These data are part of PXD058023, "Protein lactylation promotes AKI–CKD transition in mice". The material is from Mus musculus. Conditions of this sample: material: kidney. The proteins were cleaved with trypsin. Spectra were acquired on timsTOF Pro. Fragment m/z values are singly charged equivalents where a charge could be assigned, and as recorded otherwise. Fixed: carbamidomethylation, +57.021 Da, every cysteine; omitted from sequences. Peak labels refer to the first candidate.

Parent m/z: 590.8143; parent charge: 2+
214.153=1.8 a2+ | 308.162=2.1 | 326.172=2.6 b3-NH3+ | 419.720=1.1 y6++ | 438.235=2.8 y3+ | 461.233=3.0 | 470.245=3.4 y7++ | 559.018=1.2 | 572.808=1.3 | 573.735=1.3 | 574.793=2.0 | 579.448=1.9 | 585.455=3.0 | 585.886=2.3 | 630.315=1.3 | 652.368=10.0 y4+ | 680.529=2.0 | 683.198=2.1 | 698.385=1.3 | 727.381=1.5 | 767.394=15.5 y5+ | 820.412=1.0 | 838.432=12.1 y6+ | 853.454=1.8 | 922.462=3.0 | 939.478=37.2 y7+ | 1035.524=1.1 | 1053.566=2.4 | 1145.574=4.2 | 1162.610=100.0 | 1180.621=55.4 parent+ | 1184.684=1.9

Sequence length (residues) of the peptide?
Residue count: 9.

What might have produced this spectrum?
{"QITADK[+86.0368]QYK": "probable"}

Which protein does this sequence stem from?
ADP/ATP translocase 2 (Slc25a5, P51881), residues 44 to 52.

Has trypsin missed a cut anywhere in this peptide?
Missed sites: 0.